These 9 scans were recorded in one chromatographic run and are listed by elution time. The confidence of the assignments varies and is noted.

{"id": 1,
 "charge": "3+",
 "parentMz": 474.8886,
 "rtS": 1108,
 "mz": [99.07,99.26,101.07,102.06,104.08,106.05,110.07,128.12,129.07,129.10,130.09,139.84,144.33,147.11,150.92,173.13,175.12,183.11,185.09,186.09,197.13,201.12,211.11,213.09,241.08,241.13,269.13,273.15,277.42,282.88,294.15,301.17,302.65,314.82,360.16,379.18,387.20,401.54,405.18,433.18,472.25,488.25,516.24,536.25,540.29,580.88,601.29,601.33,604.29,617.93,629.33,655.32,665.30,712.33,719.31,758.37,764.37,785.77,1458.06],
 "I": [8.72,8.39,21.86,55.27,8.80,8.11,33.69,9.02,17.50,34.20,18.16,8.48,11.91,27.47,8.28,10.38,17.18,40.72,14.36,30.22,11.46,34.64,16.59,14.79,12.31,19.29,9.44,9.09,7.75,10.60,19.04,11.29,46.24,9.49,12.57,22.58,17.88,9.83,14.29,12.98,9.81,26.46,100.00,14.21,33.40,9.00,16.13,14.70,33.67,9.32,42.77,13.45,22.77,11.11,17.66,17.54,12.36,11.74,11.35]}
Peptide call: TREELEENQM(+15.99)K (prob. 99%)
Protein: ATP-binding cassette sub-family F member 2 (ABCF2, A0A671YEQ8)
Neutral mass: 1421.644 Da
What each peak is: 516.24 (b4); 102.06 (immonium E); 629.33 (b5); 129.10 (y1-18); 147.11 (y1); 488.25 (a4); 665.30 (y5); 101.07 (immonium Q); 241.13 (b2-17); 294.15 (y2); 130.09 (y1-17); 387.20 (b3); 758.37 (b6); 601.29 (y5-64); 601.33 (a5); 405.18 (y3-17); 536.25 (y4); 472.25 (y4-64)

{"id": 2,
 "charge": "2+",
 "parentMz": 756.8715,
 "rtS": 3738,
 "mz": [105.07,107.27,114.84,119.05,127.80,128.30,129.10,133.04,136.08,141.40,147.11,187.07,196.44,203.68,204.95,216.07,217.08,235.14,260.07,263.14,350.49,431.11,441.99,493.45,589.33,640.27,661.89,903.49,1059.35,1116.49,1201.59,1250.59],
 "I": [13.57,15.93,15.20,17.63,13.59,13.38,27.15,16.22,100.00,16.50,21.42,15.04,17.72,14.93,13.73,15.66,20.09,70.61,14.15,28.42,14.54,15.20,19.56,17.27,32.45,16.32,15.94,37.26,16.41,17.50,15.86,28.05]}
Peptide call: VYSEMSQVTNNLK (prob. 90%)
Protein: Tubulin tyrosine ligase-like family, member 12 (TTLL12, A0A671VTM9)
Neutral mass: 1511.728 Da
What each peak is: 136.08 (immonium Y); 235.14 (a2); 903.49 (y8); 589.33 (y5); 263.14 (b2); 1250.59 (y11); 129.10 (y1-18); 147.11 (y1); 217.08 (internal SE)

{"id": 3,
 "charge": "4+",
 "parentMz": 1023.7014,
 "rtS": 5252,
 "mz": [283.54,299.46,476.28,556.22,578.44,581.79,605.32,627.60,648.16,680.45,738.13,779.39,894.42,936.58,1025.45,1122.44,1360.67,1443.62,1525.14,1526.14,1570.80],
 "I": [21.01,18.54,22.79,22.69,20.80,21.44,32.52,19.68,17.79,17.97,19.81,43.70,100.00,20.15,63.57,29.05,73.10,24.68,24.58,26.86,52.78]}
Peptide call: EMENQLADRNEESLQLARSEEDDNSYMDSSEITSR (prob. 60%)
Neutral mass: 4090.776 Da
What each peak is: 894.42 (y8); 1025.45 (y9); 779.39 (y7); 605.32 (y5); 1443.62 (b25-18^2); 1525.14 (b26-18^2); 476.28 (y4)

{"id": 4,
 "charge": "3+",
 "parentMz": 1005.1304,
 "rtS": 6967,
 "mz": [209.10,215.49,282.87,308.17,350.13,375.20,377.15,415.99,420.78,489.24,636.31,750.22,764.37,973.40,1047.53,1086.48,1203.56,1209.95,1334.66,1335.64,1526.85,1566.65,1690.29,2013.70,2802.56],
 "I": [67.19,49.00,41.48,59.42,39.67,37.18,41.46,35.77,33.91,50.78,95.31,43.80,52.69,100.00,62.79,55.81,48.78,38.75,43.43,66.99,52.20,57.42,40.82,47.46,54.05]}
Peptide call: AHVYSEGNDIYDAMLNQTNLQFNNNK (prob. 90%)
Protein: Poly [ADP-ribose] polymerase (PARP2, A0A671WGA3)
Neutral mass: 3012.369 Da
What each peak is: 973.40 (b9); 636.31 (y5); 209.10 (b2); 308.17 (b3); 1566.65 (b14); 1086.48 (b10); 764.37 (y6); 489.24 (y4); 1203.56 (y10-17); 350.13 (internal YDA); 375.20 (y3)

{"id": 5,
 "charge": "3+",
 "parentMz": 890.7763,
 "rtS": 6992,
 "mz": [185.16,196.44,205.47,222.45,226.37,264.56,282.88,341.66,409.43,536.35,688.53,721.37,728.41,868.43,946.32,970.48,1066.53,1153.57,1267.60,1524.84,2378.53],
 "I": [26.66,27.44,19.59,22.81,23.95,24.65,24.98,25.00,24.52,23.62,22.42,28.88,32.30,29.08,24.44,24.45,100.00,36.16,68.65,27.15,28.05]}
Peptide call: VLQDSLRGFNC(+57.02)INSPTFAEQFAR (prob. 60%)
Neutral mass: 2669.307 Da
What each peak is: 1066.53 (y9); 1267.60 (y11); 1153.57 (y10); 868.43 (y7); 721.37 (y6); 185.16 (a2)

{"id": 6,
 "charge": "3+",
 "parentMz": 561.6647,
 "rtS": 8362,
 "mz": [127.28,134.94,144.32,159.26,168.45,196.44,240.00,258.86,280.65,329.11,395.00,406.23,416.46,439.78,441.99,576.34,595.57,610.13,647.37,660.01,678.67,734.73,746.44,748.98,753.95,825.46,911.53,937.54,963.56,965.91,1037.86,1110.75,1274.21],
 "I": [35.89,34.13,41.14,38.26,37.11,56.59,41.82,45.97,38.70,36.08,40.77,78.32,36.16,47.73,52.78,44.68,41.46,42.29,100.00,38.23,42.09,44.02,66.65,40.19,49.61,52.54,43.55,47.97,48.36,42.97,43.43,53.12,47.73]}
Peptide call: TGPGLRELIVAAVTASK (prob. 90%)
Protein: Histone H1 (A0A671VCQ7)
Neutral mass: 1681.972 Da
What each peak is: 647.37 (y7); 406.23 (y4); 746.44 (y8); 753.95 (y15-18^2); 937.54 (b9); 576.34 (y6)

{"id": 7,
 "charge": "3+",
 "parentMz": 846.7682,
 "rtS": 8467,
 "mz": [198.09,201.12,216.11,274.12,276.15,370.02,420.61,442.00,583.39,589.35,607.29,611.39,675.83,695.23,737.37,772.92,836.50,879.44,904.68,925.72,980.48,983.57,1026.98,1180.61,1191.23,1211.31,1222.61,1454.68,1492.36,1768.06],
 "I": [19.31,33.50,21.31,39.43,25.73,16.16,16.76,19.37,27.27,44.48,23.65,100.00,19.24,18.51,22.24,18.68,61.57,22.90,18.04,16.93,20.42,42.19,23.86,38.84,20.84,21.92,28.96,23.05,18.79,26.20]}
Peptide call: IREIVPAGFTC(+57.02)NTDDFISLLEK (prob. 90%)
Protein: Histone acetyltransferase type B catalytic subunit (HAT1, A0A671YRA1)
Neutral mass: 2537.283 Da
What each peak is: 611.39 (b5); 836.50 (b8); 589.35 (y5); 983.57 (b9); 1180.61 (y10); 583.39 (a5); 276.15 (y2); 1454.68 (y12)

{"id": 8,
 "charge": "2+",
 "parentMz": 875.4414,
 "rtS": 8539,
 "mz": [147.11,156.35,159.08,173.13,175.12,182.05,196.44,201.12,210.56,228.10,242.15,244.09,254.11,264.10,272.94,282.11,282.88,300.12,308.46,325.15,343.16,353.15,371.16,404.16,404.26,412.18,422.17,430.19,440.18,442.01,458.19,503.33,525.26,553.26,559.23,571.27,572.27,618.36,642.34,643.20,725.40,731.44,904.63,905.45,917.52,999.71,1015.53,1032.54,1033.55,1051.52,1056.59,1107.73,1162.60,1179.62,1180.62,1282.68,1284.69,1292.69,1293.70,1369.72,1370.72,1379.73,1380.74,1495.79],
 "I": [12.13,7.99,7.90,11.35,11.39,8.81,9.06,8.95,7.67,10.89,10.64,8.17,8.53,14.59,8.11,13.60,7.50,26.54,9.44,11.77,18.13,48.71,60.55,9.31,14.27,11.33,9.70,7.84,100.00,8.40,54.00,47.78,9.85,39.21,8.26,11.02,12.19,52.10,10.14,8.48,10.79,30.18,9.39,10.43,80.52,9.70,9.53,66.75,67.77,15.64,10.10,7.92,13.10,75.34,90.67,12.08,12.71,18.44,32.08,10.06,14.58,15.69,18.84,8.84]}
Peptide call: (-17.03)-QTSASLFDWIDVTRK (prob. 99%)
Protein: Desmoplakin b (LOC115591463, A0A671W225)
Neutral mass: 1748.868 Da
What each peak is: 440.18 (b5-18); 1180.62 (y9 iso1); 917.52 (y7); 1179.62 (y9); 1033.55 (y8 iso1); 1032.54 (y8); 371.16 (b4); 458.19 (b5); 618.36 (y5); 353.15 (b4-18); 503.33 (y4); 553.26 (b6-18); 731.44 (y6); 300.12 (b3); 1380.74 (y11 iso1); 1292.69 (y10); 343.16 (a4); 1379.73 (y11); 404.26 (y3); 282.11 (b3-18); 1162.60 (y9-17); 147.11 (y1); 173.13 (internal SL-28); 571.27 (b6); 201.12 (internal SL); 159.08 (internal SA); 430.19 (a5)

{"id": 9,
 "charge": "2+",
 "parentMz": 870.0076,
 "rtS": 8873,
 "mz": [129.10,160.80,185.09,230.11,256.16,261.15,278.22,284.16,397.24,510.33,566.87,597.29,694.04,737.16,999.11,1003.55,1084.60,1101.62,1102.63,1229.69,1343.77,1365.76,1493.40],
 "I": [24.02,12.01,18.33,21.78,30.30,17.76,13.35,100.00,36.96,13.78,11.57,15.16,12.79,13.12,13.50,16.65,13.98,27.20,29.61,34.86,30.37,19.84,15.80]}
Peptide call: (+42.01)-AAVLLQVLERTELNK (prob. 99%)
Protein: Translocated promoter region, nuclear basket protein (TPR, A0A671VJL2)
Neutral mass: 1738.001 Da
What each peak is: 284.16 (b3); 397.24 (b4); 1229.69 (y10); 256.16 (a3); 1102.63 (y9 iso1); 1101.62 (y9); 129.10 (y1-18); 1365.76 (b12); 185.09 (b2); 261.15 (y2); 1084.60 (y9-17); 510.33 (b5)

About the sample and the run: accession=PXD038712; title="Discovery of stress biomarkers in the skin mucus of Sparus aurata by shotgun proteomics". Sampled organism(s): Sparus aurata. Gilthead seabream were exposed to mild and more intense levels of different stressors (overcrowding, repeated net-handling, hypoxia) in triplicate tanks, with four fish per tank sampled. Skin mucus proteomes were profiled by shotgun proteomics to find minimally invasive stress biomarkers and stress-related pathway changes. The protease used was trypsin. Acquisition instrument: Q Exactive.